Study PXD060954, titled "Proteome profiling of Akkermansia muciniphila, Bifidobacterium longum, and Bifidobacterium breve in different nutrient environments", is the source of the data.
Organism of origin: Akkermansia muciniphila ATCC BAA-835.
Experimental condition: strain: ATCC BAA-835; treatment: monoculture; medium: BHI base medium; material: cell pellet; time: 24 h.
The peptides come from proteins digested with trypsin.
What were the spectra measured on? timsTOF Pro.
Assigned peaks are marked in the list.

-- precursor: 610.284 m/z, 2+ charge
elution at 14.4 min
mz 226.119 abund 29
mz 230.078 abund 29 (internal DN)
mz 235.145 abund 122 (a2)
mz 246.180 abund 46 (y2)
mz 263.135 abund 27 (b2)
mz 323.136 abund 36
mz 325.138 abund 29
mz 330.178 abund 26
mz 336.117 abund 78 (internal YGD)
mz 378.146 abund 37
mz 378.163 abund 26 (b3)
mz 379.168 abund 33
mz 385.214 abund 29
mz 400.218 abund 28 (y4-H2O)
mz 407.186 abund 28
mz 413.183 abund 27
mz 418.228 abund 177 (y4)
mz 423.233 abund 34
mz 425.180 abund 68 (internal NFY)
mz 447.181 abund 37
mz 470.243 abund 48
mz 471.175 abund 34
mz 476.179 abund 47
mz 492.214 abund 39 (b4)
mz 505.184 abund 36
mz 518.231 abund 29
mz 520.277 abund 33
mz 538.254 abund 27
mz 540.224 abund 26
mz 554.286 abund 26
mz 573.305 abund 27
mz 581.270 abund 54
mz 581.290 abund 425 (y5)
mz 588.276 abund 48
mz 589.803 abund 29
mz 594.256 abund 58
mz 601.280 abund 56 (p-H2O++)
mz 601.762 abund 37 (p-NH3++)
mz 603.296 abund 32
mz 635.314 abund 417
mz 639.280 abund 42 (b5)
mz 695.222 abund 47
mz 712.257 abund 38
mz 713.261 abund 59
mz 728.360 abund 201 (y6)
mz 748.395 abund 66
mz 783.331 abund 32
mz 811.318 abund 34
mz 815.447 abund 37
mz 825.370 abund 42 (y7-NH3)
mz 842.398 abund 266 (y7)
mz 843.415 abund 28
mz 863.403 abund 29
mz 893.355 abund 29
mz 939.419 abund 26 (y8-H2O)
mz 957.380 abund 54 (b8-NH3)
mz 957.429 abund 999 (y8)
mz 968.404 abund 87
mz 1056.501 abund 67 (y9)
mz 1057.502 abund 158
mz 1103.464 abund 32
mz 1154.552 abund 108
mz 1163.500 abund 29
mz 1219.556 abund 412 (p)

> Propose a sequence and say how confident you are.
YVDNFYGDVK - confident

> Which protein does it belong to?
Thioredoxin domain (Amuc_0147, B2ULU7), residues 178 to 187.

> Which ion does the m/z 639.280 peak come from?
The ion at m/z 639.280 is b5, corresponding to the first 5 residues (YVDNF), charge 1+.

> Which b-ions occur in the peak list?
b2, b3, b4 and b5.